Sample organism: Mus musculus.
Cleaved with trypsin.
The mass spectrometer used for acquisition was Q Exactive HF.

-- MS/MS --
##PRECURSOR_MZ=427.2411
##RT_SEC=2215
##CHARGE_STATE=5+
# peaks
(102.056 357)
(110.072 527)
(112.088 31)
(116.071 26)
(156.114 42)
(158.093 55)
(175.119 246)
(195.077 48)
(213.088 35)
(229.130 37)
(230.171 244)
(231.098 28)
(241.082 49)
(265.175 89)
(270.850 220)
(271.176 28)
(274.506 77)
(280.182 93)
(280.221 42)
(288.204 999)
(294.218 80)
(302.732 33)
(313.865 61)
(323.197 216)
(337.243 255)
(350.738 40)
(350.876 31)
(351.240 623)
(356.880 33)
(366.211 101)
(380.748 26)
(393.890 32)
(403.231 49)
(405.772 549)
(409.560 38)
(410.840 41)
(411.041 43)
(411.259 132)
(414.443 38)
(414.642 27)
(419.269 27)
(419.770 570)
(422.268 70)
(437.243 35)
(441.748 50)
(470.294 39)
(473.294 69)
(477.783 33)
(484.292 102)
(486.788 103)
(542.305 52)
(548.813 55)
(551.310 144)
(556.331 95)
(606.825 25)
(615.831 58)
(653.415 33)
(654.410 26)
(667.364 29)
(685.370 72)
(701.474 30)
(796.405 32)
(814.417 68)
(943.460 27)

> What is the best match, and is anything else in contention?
{"(tmt)-K(tmt)NHEEEM(ox)K(tmt)DLR": "confident"}

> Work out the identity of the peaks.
[(175.119, "y1 +R"), (288.204, "y2 +L"), (403.231, "y3 +D"), (380.748, "y4²⁺ +K(tmt)"), (294.218, "b1²⁺ +(tmt)-K(tmt)"), (701.474, "b2 +N"), (351.240, "b2²⁺"), (419.770, "b3²⁺ +H"), (280.182, "b3³⁺"), (484.292, "b4²⁺ +E"), (323.197, "b4³⁺"), (548.813, "b5²⁺ +E"), (366.211, "b5³⁺"), (158.093, "y1-NH3"), (271.176, "y2-NH3"), (411.259, "b3-NH3²⁺"), (414.443, "precursor-CH4SO⁵⁺"), (473.294, "int(K(tmt)D)"), (102.056, "Imm-E"), (110.072, "Imm-H"), (112.088, "Imm-R-NH3"), (230.171, "whole tag"), (414.642, "precursor-CH4SO⁵⁺ iso1")]

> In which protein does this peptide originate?
Keratin, type I cytoskeletal 10 (KRT10, P13645, Homo sapiens), residues 285 to 295.

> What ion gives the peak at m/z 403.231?
m/z 403.231 = y3; the last 3 residues (DLR), charge 1+.

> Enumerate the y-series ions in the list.
y1, y2, y3 and y4.

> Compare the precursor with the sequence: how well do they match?
The calculated m/z equals 427.2406; accordingly, the error equals +1.3 ppm.